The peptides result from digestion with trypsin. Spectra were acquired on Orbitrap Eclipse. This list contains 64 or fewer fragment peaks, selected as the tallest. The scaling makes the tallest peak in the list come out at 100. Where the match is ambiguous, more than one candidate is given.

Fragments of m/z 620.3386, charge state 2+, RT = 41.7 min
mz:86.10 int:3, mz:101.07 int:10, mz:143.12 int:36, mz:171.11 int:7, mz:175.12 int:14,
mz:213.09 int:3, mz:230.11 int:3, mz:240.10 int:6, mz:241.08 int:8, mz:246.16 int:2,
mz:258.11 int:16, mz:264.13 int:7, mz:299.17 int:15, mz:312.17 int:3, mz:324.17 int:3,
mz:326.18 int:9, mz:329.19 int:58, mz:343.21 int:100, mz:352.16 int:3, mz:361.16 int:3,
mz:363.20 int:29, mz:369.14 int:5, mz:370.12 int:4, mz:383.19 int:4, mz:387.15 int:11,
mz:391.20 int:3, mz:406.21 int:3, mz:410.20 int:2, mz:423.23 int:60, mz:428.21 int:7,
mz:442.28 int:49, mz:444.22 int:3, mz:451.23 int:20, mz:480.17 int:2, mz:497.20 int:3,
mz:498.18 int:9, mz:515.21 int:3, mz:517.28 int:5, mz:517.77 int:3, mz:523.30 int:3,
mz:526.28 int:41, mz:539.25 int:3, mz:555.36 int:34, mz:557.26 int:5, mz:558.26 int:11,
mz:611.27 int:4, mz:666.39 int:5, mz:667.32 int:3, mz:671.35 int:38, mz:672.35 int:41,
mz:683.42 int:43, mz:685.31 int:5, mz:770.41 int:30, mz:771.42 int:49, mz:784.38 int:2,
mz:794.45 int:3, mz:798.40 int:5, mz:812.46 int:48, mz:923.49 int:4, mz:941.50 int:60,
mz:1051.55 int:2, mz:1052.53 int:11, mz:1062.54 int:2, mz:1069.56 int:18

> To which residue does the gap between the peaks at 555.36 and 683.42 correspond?
The distance between the peaks is 128.06, which fits the residue mass of glutamine (Q), 128.06.

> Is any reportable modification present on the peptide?
No modifications to list.

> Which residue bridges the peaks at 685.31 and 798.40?
The distance between the peaks is 113.09, which fits the residue mass of leucine or isoleucine (L/I), 113.08.

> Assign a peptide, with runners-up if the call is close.
GIQEEQIVPAR [99%]

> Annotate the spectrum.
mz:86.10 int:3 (L/I immonium), mz:101.07 int:10 (Q immonium), mz:143.12 int:36 (a2), mz:171.11 int:7 (b2), mz:175.12 int:14 (y1),
mz:213.09 int:3 (unassigned), mz:230.11 int:3 (internal QE-CO), mz:240.10 int:6 (internal QE-H2O), mz:241.08 int:8 (unassigned), mz:246.16 int:2 (y2),
mz:258.11 int:16 (internal QE), mz:264.13 int:7 (unassigned), mz:299.17 int:15 (b3), mz:312.17 int:3 (unassigned), mz:324.17 int:3 (unassigned),
mz:326.18 int:9 (y3-NH3), mz:329.19 int:58 (unassigned), mz:343.21 int:100 (y3), mz:352.16 int:3 (unassigned), mz:361.16 int:3 (unassigned),
mz:363.20 int:29 (unassigned), mz:369.14 int:5 (internal QEE-H2O), mz:370.12 int:4 (unassigned), mz:383.19 int:4 (unassigned), mz:387.15 int:11 (internal QEE),
mz:391.20 int:3 (unassigned), mz:406.21 int:3 (unassigned), mz:410.20 int:2 (b4-H2O), mz:423.23 int:60 (unassigned), mz:428.21 int:7 (b4),
mz:442.28 int:49 (y4), mz:444.22 int:3 (unassigned), mz:451.23 int:20 (unassigned), mz:480.17 int:2 (unassigned), mz:497.20 int:3 (unassigned),
mz:498.18 int:9 (unassigned), mz:515.21 int:3 (internal QEEQ), mz:517.28 int:5 (unassigned), mz:517.77 int:3 (unassigned), mz:523.30 int:3 (unassigned),
mz:526.28 int:41 (y9-H2O++), mz:539.25 int:3 (b5-H2O), mz:555.36 int:34 (y5), mz:557.26 int:5 (b5), mz:558.26 int:11 (unassigned),
mz:611.27 int:4 (unassigned), mz:666.39 int:5 (y6-NH3), mz:667.32 int:3 (unassigned), mz:671.35 int:38 (unassigned), mz:672.35 int:41 (unassigned),
mz:683.42 int:43 (y6), mz:685.31 int:5 (b6), mz:770.41 int:30 (unassigned), mz:771.42 int:49 (unassigned), mz:784.38 int:2 (unassigned),
mz:794.45 int:3 (y7-H2O), mz:798.40 int:5 (b7), mz:812.46 int:48 (y7), mz:923.49 int:4 (y8-H2O), mz:941.50 int:60 (y8),
mz:1051.55 int:2 (y9-H2O), mz:1052.53 int:11 (y9-NH3), mz:1062.54 int:2 (unassigned), mz:1069.56 int:18 (y9)

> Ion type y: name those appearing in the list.
y1, y2, y3, y4, y5, y6, y7, y8 and y9.

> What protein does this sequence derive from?
DNA-directed RNA polymerase subunit beta (rpoB, D5MAK7, Pisum sativum), residues 490 to 500; the same sequence is also encoded elsewhere (other genes: 1).

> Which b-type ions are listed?
b2, b3, b4, b5, b6 and b7.

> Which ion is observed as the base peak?
The peak at m/z 343.21 belongs to y3, i.e. the last 3 residues (PAR), charge 1+.